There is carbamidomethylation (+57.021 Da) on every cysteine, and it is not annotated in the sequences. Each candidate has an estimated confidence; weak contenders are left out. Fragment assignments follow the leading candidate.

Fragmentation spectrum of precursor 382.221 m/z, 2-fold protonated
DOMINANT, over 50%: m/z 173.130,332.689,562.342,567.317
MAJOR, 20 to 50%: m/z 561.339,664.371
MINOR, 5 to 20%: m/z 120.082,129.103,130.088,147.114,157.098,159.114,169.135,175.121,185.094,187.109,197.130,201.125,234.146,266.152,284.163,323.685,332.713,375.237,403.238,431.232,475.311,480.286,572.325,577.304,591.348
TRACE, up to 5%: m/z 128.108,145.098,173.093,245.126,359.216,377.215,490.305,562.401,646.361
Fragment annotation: 147.114: y1 +K; 234.146: y2 +S; 480.286: y4 +VF; 567.317: y5 +S; 664.371: y6 +P; 332.689: y6 2+; 197.130: b2 +VP; 284.163: b3 +S; 129.103: y1-H2O; 130.088: y1-NH3; 646.361: y6-H2O; 323.685: y6-H2O 2+; 266.152: b3-H2O; 169.135: a2; 157.098: internal-PS-CO; 159.114: internal-SV-CO; 185.094: internal-PS; 187.109: internal-SV; 431.232: internal-PSVF; 120.082: imm. F
Possible identities: {"VPSVFSK": "95%"}
Elemental formula: C36H58N8O10
Explained intensity: 52%
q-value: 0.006
Protein match: Small ribosomal subunit protein uS4 (LOC113502023, A0A7E5WFJ6)
Location: 6-12
Protein's organism: Trichoplusia ni
Residues whose order the peaks leave open: V4-F5

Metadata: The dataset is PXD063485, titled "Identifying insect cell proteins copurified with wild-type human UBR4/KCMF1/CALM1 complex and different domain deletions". The analysed material came from Trichoplusia ni. Cleavage enzyme: trypsin. MS2 spectra: HCD, acquired on Orbitrap Exploris 480.